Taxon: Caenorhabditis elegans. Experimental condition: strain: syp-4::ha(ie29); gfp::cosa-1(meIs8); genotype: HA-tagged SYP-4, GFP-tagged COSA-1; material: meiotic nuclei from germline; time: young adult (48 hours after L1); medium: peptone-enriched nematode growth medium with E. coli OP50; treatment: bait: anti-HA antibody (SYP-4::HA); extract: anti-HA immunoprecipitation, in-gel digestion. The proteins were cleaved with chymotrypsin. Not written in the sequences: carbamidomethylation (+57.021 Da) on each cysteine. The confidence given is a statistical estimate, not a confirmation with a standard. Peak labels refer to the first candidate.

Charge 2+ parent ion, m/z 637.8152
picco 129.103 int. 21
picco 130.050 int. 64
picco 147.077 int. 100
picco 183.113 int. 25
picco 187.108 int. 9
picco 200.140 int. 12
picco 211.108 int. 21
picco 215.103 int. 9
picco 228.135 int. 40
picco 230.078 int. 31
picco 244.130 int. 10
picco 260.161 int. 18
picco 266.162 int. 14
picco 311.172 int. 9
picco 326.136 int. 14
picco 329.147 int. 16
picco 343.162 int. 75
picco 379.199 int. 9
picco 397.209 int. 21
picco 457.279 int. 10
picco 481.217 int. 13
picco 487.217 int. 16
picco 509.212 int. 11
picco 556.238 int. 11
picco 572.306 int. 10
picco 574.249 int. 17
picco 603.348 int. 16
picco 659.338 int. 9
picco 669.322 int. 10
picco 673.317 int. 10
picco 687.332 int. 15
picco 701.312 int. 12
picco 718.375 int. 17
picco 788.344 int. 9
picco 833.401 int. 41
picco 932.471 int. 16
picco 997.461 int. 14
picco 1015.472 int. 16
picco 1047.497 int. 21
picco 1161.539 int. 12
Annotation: 147.077 = y1; 343.162 = b3; 130.050 = y1-NH3; 833.401 = y8; 228.135 = b2; 230.078 = ND internal; 211.108 = b2-NH3; 1047.497 = y10; 260.161 = y2; 718.375 = y7; 932.471 = y9; 329.147 = NDV internal; 603.348 = y6; 1015.472 = b10; 326.136 = b3-NH3; 997.461 = b10-H2O; 1161.539 = y11; 200.140 = a2; 244.130 = DK internal; 187.108 = DV-CO internal; 215.103 = DV internal
Assignment: INDVDDKGASIQ
Posterior probability: 99%
Cleavages seen: 8 of 11
Protein's organism: Caenorhabditis elegans
Observed mass: 1273.616 Da
Cleavage: one end was not made by the enzyme
Stretches of unproven order: K7-S10